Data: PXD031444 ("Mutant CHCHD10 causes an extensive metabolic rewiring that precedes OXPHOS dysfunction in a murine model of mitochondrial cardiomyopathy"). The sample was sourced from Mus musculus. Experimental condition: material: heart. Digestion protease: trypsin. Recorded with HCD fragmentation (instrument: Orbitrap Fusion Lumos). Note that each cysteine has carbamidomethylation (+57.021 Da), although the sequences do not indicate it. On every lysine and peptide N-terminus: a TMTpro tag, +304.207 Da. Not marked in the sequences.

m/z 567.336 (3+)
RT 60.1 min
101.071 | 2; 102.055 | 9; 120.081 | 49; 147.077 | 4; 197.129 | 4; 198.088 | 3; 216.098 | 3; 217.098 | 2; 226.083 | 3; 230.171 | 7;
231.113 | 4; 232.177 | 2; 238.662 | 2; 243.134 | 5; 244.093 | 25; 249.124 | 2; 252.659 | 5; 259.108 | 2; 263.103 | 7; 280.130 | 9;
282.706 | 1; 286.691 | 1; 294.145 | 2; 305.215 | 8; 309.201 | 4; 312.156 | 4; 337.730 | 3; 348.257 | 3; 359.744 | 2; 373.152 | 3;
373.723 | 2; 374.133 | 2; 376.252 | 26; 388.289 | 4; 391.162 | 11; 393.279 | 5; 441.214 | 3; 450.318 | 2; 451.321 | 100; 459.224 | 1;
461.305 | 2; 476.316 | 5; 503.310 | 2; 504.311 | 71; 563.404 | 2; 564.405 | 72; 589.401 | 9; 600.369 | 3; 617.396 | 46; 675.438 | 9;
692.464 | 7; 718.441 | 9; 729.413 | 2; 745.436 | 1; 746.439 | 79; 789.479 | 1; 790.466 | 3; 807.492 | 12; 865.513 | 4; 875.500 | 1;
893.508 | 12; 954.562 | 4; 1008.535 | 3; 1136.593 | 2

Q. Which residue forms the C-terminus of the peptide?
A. The residue is lysine (K).

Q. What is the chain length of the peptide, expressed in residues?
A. Length: 9 residues.

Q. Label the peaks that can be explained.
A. immonium Q = 101.07, immonium E = 102.06, immonium F = 120.08, int. N[Deamidated]Q-CO = 216.10, int. LE = 243.13, int. N[Deamidated]Q = 244.09, int. FN[Deamidated] = 263.10, y2²⁺ = 282.71, tag ion = 305.22, a1 = 348.26, b1 = 376.25, int. FN[Deamidated]Q = 391.16, y1 = 451.32, a2 = 476.32, b2 = 504.31, y2 = 564.41, a3 = 589.40, b3-NH3 = 600.37, b3 = 617.40, y3-NH3 = 675.44, y3 = 692.46, a4 = 718.44, b4-NH3 = 729.41, b4 = 746.44, y4-H2O = 789.48, y4-NH3 = 790.47, y4 = 807.49, a5 = 865.51, b5-H2O = 875.50, b5 = 893.51, y5 = 954.56, b6 = 1008.54, b7 = 1136.59

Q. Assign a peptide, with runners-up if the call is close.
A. AQLEFN[Deamidated]QIK (0.99)